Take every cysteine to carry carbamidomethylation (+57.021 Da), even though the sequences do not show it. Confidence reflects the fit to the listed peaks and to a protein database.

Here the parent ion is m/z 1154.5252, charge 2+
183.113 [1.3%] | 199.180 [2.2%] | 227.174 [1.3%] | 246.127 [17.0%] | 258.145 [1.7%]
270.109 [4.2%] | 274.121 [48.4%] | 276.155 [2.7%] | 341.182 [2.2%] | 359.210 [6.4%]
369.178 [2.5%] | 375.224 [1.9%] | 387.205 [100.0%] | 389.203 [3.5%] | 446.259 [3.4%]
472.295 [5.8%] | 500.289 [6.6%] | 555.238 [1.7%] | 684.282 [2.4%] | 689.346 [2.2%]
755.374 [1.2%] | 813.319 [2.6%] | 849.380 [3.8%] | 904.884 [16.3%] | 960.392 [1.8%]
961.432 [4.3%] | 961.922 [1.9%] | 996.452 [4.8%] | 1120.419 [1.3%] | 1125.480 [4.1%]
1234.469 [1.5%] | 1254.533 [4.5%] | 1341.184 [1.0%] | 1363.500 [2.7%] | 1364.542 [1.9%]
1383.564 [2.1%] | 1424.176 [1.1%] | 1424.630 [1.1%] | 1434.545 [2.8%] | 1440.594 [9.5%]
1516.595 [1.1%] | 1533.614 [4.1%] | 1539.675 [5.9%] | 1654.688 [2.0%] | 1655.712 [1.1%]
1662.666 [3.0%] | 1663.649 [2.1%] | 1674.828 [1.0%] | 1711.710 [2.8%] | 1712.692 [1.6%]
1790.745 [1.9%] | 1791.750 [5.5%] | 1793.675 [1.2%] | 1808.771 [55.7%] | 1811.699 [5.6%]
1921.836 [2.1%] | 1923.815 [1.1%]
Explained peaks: y2 +EK 276.155; y3 +V 375.224; y4 +A 446.259; y6 +NE 689.346; y7 +C 849.380; y8 +F 996.452; y9 +E 1125.480; y10 +E 1254.533; y11 +E 1383.564; y12 +G 1440.594; y13 +V 1539.675; y14 +D 1654.688; y15 +G 1711.710; y16 +P 1808.771; y16++ 904.884; y17 +I 1921.836; y17++ 961.432; b2 +CL 274.121; b3 +L 387.205; b4 +I 500.289; y2-H2O 258.145; y16-H2O 1790.745; y16-NH3 1791.750; a2 246.127; a3 359.210; a4 472.295; internal LL-CO 199.180; internal LL 227.174; internal PGD 270.109; internal PGDV 369.178; internal PGDVGE 555.238
Possible peptides:
  CLLIPGDVGEEEFCNEAVEK (almost certain, 99%)
PTMs: only the fixed ones | Chemical formula: C98H154N24O36S2 | Calculated monoisotopic mass: 2307.0399 Da | Explained intensity: 86% | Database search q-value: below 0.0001 | From protein: Short chain dehydrogenase (BATR1942_20815, A0ABN3ZJG4) | Residues the ladder does not order: C1-L2, N15-E16, E19-K20

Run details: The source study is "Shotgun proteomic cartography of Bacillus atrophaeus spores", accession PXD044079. Organism: Bacillus atrophaeus ATCC 9372. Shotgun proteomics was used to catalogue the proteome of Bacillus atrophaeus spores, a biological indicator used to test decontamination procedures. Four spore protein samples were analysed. Protein cleavage by trypsin. The experiment used Q Exactive HF as its mass spectrometer.